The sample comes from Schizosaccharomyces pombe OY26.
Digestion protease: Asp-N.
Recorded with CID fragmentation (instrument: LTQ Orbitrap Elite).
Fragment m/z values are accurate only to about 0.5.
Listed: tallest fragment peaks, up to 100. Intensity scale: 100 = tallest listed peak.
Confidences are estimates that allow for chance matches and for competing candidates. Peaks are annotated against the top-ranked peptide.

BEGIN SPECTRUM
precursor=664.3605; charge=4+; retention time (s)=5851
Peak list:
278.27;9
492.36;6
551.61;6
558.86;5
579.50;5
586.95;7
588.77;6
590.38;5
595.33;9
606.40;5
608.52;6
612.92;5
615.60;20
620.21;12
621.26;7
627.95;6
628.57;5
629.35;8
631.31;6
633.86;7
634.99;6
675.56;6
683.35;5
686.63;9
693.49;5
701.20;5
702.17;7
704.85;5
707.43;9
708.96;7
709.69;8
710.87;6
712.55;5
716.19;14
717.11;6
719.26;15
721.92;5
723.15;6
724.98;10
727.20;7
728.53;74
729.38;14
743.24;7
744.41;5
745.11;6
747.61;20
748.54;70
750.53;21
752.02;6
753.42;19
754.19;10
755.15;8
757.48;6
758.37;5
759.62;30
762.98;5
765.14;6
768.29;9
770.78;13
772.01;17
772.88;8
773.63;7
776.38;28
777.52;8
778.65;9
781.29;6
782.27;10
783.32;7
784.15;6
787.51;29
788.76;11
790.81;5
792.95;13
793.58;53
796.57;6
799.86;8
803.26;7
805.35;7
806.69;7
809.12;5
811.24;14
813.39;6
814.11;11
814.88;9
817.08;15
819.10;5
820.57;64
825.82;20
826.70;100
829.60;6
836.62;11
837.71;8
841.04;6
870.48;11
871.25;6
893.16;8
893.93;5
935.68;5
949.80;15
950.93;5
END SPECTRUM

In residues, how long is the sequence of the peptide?
Residues: 23.

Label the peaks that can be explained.
278.27 [y2] | 629.35 [y5] | 757.48 [y6] | 776.38 [y20³⁺] | 787.51 [b7] | 615.60 [b11²⁺] | 707.43 [b13²⁺] | 772.01 [b14²⁺] | 836.62 [b15²⁺] | 893.16 [b16²⁺] | 949.80 [b17²⁺] | 793.58 [b21³⁺] | 870.48 [y7 or y15²⁺]

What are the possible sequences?
(ac)-SAKSENKQSVKALEELLKHLTVC(cam)
Certainty: high

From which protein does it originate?
Elongation factor 3 (tef3, O94489), residues 2 to 24.

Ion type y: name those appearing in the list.
y2, y5, y6 and y20.

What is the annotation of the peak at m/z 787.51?
m/z 787.51, ion b7, the first 7 residues (SAKSENK), charge 1+.

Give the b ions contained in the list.
b7, b11, b13, b14, b15, b16, b17 and b21.